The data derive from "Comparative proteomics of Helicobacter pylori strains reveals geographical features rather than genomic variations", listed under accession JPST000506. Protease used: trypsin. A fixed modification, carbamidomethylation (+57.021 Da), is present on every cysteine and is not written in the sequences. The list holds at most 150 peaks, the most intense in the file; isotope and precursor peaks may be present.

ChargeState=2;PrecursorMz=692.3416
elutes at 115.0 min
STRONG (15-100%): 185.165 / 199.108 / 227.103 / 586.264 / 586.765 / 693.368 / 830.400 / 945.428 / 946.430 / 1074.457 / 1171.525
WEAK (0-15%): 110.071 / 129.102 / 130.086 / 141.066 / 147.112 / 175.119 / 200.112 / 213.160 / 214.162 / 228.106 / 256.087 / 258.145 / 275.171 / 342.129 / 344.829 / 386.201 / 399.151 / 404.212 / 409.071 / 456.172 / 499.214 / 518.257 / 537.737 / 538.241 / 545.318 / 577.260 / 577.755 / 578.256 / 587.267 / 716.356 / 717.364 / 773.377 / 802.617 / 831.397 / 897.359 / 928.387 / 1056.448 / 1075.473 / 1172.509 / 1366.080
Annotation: [(129.102, "y1-H2O"), (130.086, "y1-NH3"), (147.112, "y1"), (185.165, "a2"), (199.108, "int PT"), (200.112, "int PT M+1"), (213.160, "b2"), (214.162, "b2 M+1"), (227.103, "int PE"), (228.106, "int PE M+1"), (258.145, "y2-NH3"), (275.171, "y2"), (342.129, "int PEN(+0.98)"), (386.201, "y3-H2O"), (399.151, "int PEN(+0.98)G"), (404.212, "y3"), (456.172, "int PEN(+0.98)GG"), (518.257, "y4"), (537.737, "y10^2"), (538.241, "y10^2 M+1"), (577.260, "y11-H2O^2"), (577.755, "y11-NH3^2"), (578.256, "y11-NH3^2 M+1"), (586.264, "y11^2"), (586.765, "y11^2 M+1"), (587.267, "y11^2 M+2"), (716.356, "y6"), (717.364, "y6 M+1"), (773.377, "y7"), (830.400, "y8"), (831.397, "y8 M+1"), (945.428, "y9"), (946.430, "y9 M+1"), (1056.448, "y10-H2O"), (1074.457, "y10"), (1171.525, "y11")]
Shortlist:
1. LVPEN(+0.98)GGPTNEQK	0.99
Modified residues: deamidation on N5 | Error: +0.6 ppm | Bond coverage: 10 of 12 | From protein: Probable tautomerase HP_0924 (HP_0924, O25581) | Residues: 8-20 | Protein's organism: Helicobacter pylori | Order taken from the database: L1-V2, P8-T9